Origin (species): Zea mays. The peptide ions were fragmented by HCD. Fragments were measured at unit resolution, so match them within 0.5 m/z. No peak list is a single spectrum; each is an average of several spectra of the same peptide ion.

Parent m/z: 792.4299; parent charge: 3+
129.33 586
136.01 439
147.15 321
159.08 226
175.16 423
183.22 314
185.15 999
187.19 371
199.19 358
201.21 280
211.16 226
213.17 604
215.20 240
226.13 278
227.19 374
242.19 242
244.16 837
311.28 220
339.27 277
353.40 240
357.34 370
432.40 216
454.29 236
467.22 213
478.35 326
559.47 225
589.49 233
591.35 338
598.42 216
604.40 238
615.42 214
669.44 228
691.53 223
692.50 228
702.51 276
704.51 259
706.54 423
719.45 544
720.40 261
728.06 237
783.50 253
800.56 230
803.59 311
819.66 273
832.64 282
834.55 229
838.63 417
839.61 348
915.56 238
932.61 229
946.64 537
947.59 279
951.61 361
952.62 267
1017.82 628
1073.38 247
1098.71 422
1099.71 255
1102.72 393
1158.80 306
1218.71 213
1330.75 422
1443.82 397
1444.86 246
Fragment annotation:
y1 +R: 175.16
y5: 559.47
y6 +C(cam): 719.45
y7 +I: 832.64
y8 +N: 946.64
y10 +GV: 1102.72
y13 +IID: 1443.82
y19²⁺: 1017.82
b2 +IV: 213.17
b9: 932.61
b11 +II: 1158.80
b14-H2O²⁺: 706.54
a2: 185.15
y12 or b13: 1330.75
y6 13C: 720.40
y8 13C: 947.59
y13 13C: 1444.86
Proposed sequence: IVEPADGHIIIDGVNIC(cam)TLGLR, 0.99
Matched intensity: 34%
Backbone bonds with an ion: 10 of 21